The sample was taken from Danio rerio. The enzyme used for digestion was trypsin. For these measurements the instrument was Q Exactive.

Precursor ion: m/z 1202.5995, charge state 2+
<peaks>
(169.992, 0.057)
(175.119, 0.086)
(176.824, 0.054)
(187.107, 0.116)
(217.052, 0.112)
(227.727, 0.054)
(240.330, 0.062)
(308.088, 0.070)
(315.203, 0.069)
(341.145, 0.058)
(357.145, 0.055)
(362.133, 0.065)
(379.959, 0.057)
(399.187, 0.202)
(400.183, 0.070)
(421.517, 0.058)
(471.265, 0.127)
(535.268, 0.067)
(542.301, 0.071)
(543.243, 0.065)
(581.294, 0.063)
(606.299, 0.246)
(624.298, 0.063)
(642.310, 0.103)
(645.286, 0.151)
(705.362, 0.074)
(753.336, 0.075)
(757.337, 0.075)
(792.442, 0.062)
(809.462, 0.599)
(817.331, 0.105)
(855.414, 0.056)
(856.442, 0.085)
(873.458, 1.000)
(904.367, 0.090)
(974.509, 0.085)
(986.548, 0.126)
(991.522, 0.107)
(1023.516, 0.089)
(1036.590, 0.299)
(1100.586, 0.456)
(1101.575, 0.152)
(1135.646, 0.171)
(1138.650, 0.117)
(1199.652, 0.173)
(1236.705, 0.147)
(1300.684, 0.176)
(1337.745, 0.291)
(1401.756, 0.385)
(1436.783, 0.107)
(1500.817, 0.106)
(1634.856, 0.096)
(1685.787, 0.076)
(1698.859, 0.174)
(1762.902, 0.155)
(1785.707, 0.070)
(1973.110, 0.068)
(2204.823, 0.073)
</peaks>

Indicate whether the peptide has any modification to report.
Yes, the peptide bears oxidation on M9 and oxidation on M21.

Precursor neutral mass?
2403.184 Da, i.e. (m/z − 1.00728) × 2.

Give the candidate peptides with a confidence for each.
SVGDPSVDM[+15.9949]VTTVNIPAVAVM[+15.9949]NR - very strong

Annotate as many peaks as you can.
y1: 175.119
b2: 187.107
b4-H2O: 341.145
internal-DPSV: 399.187
y4-CH4SO: 471.265
y4: 535.268
y5-CH4SO: 542.301
b6: 543.243
y5: 606.299
b7-H2O: 624.298
b7: 642.310
internal-PSVDM[+15.9949]V: 645.286
y6: 705.362
b8: 757.337
y8-CH4SO: 809.462
y8-NH3: 856.442
y8: 873.458
b9: 904.367
y9: 986.548
y19-CH4SO++: 991.522
y19++: 1023.516
y10-CH4SO: 1036.590
y10: 1100.586
y11: 1199.652
y12-CH4SO: 1236.705
y12: 1300.684
y13-CH4SO: 1337.745
y13: 1401.756
y14: 1500.817
y16: 1762.902

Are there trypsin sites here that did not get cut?
It has none.

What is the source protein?
Lysosome membrane protein 2 isoform X1 (scarb2b, A0A2R8Q7M1), residues 127 to 149.

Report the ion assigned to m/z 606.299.
m/z 606.299 is labelled y5, which refers to the last 5 residues (AVMNR), charge 1+.

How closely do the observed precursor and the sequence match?
The calculated m/z comes out at 1202.5960, for an error of +2.9 ppm.